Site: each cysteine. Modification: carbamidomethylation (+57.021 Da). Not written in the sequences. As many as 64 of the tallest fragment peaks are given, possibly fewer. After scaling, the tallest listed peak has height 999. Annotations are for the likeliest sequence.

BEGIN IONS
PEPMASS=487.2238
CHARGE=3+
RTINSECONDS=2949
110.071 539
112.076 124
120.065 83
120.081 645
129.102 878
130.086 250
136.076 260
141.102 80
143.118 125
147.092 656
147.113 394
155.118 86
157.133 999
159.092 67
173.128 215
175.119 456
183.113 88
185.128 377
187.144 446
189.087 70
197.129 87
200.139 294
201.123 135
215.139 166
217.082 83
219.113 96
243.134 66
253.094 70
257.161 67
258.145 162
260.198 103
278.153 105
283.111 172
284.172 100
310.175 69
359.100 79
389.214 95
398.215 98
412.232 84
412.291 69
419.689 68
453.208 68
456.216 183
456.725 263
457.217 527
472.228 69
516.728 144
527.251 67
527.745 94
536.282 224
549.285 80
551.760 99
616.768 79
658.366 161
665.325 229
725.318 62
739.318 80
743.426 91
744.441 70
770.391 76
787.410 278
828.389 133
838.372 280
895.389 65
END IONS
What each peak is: 147.113: y1 +K, 278.153: y2 +M, 895.389: y7, 516.728: y8²⁺ +H, 616.768: y10²⁺ +AE, 129.102: y1-H2O, 130.086: y1-NH3, 200.139: a2, 110.071: imm. H
What it could be:
* NIAEHDEELMMK, highly likely
Molecular formula: C60H98N16O22S2
Theoretical neutral mass: 1458.6483 Da
Bond coverage: 5 of 11
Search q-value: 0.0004
Precursor neutral mass: 1458.650 Da
Stretches of unproven order: N1-I2, A3-E4, D6-M10

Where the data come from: Protease for the digest: trypsin. Mass spectrometer Orbitrap Exploris 480, fragmentation HCD.